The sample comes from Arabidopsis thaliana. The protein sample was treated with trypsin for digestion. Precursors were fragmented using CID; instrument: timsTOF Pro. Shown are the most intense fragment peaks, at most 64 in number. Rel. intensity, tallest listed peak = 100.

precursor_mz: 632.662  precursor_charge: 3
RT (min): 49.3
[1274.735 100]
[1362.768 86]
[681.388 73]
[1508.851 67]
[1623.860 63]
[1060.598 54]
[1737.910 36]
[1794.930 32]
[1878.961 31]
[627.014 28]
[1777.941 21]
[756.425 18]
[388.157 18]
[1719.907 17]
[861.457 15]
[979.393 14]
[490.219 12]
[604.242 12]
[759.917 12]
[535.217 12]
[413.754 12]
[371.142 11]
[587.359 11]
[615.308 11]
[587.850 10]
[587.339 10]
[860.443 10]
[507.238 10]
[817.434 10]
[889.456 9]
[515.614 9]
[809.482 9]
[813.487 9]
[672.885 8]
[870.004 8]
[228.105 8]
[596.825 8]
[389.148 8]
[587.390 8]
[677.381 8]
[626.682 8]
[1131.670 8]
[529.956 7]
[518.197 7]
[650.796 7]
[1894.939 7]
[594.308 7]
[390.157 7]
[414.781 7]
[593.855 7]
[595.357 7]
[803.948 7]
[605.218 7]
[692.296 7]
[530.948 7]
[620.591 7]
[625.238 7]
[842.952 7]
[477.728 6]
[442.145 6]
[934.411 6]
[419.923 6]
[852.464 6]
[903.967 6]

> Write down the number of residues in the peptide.
Number of residues: 17.

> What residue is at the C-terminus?
Arginine, R.

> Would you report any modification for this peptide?
None.

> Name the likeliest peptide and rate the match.
TGNDFSTLYAPLIRDGR
Match confidence: confident, 99%

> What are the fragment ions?
1274.735	y(11)
681.388	y(12)^2
1508.851	y(13)
1623.860	y(14)
1060.598	y(9)
1737.910	y(15)
1794.930	y(16)
388.157	b(4)
1719.907	y(15)-18
604.242	b(6)-18
535.217	b(5)
413.754	y(7)^2
587.339	y(10)^2
860.443	y(15)-18^2
889.456	y(16)-17^2
809.482	y(7)-17
672.885	y(12)-17^2
518.197	b(5)-17
595.357	int(PLIRD)
605.218	b(6)-17